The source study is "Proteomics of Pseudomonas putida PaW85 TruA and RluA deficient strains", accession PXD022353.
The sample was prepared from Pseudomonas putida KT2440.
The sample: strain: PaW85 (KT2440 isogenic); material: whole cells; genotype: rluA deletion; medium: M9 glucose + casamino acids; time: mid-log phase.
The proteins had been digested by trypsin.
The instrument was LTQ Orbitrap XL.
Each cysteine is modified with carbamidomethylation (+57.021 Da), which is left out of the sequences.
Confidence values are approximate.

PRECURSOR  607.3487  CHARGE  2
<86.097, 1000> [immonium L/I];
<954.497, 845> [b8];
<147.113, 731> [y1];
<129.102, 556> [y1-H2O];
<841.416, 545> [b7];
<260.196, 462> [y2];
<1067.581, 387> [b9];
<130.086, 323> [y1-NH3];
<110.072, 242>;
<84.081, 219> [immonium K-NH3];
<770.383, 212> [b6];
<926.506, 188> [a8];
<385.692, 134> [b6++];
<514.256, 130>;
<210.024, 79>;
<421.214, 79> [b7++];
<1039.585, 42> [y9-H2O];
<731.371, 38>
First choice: RLQENEALLK (prob. 0.90)
Elemental formula: C52H92N16O17
Calculated monoisotopic mass: 1212.6826 Da
Mass error: +0.2 ppm
Matched intensity: 92%
Species: Pseudomonas putida
Measured neutral mass: 1212.683 Da